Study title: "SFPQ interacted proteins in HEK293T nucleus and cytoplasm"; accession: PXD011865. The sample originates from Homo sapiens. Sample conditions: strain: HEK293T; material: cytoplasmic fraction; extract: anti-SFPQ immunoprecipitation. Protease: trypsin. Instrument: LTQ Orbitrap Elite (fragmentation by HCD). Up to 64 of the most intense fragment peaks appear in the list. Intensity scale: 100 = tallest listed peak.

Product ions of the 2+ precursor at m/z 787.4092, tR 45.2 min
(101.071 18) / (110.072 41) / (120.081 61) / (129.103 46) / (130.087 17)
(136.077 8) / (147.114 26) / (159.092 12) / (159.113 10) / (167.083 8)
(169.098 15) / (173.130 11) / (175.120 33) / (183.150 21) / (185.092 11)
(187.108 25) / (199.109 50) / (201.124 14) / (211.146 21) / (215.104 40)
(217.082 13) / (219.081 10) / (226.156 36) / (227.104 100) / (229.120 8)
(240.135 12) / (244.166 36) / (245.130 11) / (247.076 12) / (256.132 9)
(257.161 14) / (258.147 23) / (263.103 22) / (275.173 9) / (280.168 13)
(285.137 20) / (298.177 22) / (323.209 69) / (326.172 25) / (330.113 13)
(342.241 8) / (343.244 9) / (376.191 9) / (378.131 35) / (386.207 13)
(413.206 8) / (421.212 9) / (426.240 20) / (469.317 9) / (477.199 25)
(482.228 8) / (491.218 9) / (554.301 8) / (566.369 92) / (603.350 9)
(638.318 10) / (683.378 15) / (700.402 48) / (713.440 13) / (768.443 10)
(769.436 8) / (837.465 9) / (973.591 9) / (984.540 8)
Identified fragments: 101.071 [immonium Q], 110.072 [immonium H], 120.081 [immonium F], 129.103 [y1-H2O], 130.087 [y1-NH3], 147.114 [y1], 187.108 [a2], 215.104 [b2], 257.161 [y2-H2O], 258.147 [y2-NH3], 275.173 [y2], 280.168 [internal-PSL-H2O], 298.177 [internal-PSL], 376.191 [internal-FDI], 378.131 [internal-DFD], 386.207 [y3-NH3], 426.240 [internal-PSLQ], 477.199 [b4], 491.218 [internal-DFDI], 603.350 [y5], 683.378 [y6-NH3], 700.402 [y6], 837.465 [y7], 984.540 [y8]
Best hit: VDFDIFHPSLQQK
Confidence: 99%
Formula: C73H108N18O21 | Theoretical neutral mass: 1572.7936 Da | Precursor mass error: +6.5 ppm | Matched intensity: 41% | Protein match: NADH dehydrogenase (ubiquinone) complex I, assembly factor 6 (NDUFAF6, Q330K2) | Location: 304-316 | Organism: Homo sapiens | Measured neutral mass: 1572.804 Da